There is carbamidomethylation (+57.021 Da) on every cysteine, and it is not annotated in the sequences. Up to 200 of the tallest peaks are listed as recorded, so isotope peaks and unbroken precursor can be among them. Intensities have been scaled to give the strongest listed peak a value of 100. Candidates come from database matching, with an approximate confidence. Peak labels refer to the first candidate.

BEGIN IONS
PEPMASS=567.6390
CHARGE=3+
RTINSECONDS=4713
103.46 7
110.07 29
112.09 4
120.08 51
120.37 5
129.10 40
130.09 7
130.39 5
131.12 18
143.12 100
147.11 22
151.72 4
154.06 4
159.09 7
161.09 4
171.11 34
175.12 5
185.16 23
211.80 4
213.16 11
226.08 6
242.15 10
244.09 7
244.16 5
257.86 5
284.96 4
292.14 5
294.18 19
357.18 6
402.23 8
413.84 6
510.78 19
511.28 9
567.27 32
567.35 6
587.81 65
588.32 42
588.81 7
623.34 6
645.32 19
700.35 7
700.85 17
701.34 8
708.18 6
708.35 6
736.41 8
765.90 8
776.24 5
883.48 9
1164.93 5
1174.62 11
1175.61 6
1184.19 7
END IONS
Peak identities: 147.11 y1; 294.18 y2; 623.34 y5; 736.41 y6; 883.48 y7; 510.78 y8²⁺; 1174.62 y10; 587.81 y10²⁺; 645.32 y11²⁺; 765.90 y13²⁺; 171.11 b2; 129.10 y1-H2O; 130.09 y1-NH3; 700.35 y12-H2O²⁺; 700.85 y12-NH3²⁺; 143.12 a2; 242.15 LQ internal; 244.09 QD internal; 292.14 PGH internal; 357.18 LQD internal; 110.07 imm(H); 120.08 imm(F); 511.28 y8²⁺ isotope; 588.32 y10²⁺ isotope; 588.81 y10²⁺ 2nd isotope; 1175.61 y10 isotope
Putative peptide: GLLQDPGHFLESLFK
ID confidence: 0.99
Modifications: none | Chemical formula: C80H121N19O22 | Calculated monoisotopic mass: 1699.8934 Da | Mass error: +1.1 ppm | From protein: Dynein axonemal heavy chain 1 (DNAH1, Q9P2D7) | Taxon: Homo sapiens | Observed mass: 1699.895 Da

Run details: The sample comes from Homo sapiens. Conditions of this sample: material: ejaculated spermatozoa. Proteins were cut into peptides with trypsin. Fragmentation by HCD.